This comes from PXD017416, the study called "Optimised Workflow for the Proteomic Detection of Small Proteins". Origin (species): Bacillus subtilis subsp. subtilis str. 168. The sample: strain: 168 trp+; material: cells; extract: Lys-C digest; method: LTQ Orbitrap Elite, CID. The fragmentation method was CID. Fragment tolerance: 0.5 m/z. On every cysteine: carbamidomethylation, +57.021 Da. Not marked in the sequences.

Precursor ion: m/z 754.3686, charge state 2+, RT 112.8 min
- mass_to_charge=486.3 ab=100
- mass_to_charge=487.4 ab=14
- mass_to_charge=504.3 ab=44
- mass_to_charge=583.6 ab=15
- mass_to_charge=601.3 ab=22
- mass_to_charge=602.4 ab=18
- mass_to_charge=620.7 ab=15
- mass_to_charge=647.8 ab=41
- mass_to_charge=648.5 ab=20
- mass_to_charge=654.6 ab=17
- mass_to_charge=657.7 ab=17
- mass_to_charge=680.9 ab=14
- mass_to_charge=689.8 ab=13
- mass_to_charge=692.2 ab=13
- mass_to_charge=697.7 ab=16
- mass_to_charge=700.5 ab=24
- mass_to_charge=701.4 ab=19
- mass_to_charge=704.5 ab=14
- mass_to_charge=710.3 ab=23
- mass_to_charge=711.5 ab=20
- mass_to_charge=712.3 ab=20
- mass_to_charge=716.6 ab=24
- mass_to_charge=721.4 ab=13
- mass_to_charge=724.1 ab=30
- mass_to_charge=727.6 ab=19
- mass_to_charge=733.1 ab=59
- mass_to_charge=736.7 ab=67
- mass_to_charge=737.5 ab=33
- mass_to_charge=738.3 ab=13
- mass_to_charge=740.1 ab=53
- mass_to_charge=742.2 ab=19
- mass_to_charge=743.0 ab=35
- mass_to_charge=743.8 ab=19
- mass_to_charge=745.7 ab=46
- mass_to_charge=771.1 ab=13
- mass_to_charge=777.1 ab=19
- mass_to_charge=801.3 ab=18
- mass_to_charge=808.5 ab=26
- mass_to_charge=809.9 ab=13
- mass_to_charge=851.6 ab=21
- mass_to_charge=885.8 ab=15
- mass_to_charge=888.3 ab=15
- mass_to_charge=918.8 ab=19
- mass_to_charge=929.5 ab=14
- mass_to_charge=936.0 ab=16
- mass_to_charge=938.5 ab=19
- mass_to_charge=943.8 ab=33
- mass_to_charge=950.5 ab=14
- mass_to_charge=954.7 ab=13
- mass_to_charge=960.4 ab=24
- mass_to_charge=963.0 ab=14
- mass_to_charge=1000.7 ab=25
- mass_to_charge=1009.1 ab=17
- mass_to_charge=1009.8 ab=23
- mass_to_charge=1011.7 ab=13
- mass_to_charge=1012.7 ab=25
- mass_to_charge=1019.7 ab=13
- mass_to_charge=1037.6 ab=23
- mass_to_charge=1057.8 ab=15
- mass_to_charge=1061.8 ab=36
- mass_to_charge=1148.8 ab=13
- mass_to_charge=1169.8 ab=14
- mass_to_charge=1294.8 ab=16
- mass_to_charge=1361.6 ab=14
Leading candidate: unassigned